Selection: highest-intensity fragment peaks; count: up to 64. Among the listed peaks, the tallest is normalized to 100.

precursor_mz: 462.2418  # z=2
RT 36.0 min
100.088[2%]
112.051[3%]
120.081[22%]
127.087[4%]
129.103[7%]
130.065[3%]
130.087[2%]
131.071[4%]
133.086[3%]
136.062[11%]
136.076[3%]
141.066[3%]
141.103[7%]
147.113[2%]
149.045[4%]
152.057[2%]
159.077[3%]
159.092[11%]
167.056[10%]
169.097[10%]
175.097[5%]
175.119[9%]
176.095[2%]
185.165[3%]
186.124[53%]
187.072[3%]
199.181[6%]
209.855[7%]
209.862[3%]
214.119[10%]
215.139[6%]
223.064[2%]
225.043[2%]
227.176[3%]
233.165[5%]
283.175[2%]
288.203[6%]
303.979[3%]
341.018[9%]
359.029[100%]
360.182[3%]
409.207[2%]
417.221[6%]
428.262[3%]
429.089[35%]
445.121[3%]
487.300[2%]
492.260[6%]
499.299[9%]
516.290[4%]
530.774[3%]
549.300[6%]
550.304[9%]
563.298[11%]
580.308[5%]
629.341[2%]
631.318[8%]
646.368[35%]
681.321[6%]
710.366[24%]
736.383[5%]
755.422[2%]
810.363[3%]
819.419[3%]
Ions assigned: 186.124 = a2, 646.368 = y6-CH4SO, 710.366 = y6, 120.081 = imm F, 563.298 = y5, 214.119 = b2, 175.119 = y1, 499.299 = y5-CH4SO, 288.203 = y2, 492.260 = y4, 428.262 = y4-CH4SO
Peptide call: NVFAGM[+15.9949]IR (confidence 98%)
Mods: oxidation on M6 | Molecular formula: C40H66N12O11S | Calculated mass: 922.4695 Da | Precursor mass error: -0.5 ppm | Intensity explained: 34% | Bonds covered: 5 of 7 | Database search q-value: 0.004 | Taxon: Mus musculus | Order not shown by the fragments: N1-V2, G5-M6

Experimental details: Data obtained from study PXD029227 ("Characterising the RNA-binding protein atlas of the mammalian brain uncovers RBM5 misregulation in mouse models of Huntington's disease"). The biological source of the sample is Mus musculus. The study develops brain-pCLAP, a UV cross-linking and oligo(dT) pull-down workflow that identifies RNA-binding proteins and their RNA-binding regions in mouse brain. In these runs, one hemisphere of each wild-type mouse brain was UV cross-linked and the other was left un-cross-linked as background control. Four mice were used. Recorded for this sample: material: brain hemisphere dissociated cells; genotype: wild type (R6/2 littermate); treatment: UV cross-linked (254 nm); extract: oligo(dT) pull-down of RNA-bound peptides; method: Q Exactive HF, C18 nanoLC, DDA. Proteolysis was carried out with trypsin. For these spectra the fragmentation method was HCD.